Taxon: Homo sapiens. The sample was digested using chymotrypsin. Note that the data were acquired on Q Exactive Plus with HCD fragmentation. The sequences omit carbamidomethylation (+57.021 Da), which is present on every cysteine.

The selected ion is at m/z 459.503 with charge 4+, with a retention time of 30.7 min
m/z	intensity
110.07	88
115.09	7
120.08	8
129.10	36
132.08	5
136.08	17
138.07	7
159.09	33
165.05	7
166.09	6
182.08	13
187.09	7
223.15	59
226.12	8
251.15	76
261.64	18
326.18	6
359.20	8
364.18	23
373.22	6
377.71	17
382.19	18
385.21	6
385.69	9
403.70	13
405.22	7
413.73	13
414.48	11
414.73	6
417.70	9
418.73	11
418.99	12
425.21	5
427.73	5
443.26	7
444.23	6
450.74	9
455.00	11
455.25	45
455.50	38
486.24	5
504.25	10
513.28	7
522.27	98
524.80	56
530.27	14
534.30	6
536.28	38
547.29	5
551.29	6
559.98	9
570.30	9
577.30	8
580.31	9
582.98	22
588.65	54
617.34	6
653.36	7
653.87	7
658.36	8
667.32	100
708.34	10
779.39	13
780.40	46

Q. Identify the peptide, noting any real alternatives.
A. ASRTNKEIRDINRVY, high, 99%

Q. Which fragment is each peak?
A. 524.80 -> y8 2+; 588.65 -> y14 3+; 455.25 -> p-NH3 4+; 455.50 -> p-NH3 4+ isotope; 136.08 -> immonium Y; 530.27 -> b5; 779.39 -> y6; 182.08 -> y1; 455.00 -> p-H2O 4+; 385.69 -> b7-NH3 2+; 580.31 -> y9-H2O 2+; 450.74 -> b8 2+; 658.36 -> b6; 577.30 -> b10-H2O 2+; 653.87 -> y10 2+ isotope; 653.36 -> y10 2+; 551.29 -> y4

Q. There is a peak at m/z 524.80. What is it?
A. The signal at m/z 524.80 corresponds to y8 2+, namely the last 8 residues (IRDINRVY), charge 2+.

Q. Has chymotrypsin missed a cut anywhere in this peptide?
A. No site was missed.

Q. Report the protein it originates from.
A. Annexin A1 (ANXA1, P04083), residues 142 to 156.

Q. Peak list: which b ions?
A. b5, b6 and b8.